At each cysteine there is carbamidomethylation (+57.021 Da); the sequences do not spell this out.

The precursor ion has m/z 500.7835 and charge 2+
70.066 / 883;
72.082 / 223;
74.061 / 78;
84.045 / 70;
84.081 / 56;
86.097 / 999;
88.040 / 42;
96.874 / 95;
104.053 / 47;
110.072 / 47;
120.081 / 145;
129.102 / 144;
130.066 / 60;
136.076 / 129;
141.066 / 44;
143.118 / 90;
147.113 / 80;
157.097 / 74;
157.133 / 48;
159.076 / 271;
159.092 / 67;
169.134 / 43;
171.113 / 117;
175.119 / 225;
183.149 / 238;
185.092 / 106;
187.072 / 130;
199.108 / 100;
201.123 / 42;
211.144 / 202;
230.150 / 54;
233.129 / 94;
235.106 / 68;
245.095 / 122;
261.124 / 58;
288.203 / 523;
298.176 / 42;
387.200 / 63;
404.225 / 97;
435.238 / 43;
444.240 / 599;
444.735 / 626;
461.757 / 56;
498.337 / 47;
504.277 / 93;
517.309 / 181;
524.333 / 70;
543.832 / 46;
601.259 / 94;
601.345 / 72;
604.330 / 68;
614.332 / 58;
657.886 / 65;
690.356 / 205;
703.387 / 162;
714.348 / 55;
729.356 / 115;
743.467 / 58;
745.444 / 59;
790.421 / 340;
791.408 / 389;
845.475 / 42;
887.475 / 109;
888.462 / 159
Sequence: LPSWLTQR (very high)
Modifications: none | Molecular formula: C46H73N13O12 | Calculated mass: 999.5502 Da | Explained intensity: 47% | Measured neutral mass: 999.552 Da
Peak assignments: 70.07 is imm. P | 74.06 is imm. T | 84.05 is imm. Q-NH3 | 86.10 is imm. L/I | 157.10 is internal PS-CO | 159.09 is imm. W | 175.12 is y1 | 183.15 is a2 | 185.09 is internal PS | 211.14 is b2 | 298.18 is b3 | 387.20 is y3-NH3 | 404.23 is y3 | 435.24 is y7-H2O 2+ | 444.24 is y7 2+ | 517.31 is y4 | 703.39 is y5 | 790.42 is y6 | 887.48 is y7

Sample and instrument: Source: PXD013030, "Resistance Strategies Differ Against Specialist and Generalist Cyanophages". Proteolysis: trypsin. MS/MS on Q Exactive, fragmentation by HCD.